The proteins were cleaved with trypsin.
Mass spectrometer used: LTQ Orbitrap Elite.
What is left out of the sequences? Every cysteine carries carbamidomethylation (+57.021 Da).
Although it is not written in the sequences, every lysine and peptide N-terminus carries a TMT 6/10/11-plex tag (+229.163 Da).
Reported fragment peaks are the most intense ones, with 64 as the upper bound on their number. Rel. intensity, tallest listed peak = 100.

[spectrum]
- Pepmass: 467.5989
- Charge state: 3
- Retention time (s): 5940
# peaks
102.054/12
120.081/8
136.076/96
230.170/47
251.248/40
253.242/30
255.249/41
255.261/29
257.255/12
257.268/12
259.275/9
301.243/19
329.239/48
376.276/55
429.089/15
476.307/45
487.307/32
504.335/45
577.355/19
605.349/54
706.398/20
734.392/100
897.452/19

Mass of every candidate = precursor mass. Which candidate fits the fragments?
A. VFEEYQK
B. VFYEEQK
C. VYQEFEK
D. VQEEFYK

Selected: A, VFEEYQK. Matched b and y ions by option: 7 for A, 5 for B, 2 for C and 2 for D.

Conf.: 99%
Identified fragments:
376.276	y(1) +K
504.335	y(2) +Q
329.239	b(1) +V
476.307	b(2) +F
605.349	b(3) +E
734.392	b(4) +E
897.452	b(5) +Y
487.307	y(2)-NH3
301.243	a(1)
577.355	a(3)
706.398	a(4)
102.054	imm E
120.081	imm F
136.076	imm Y
230.170	intact tag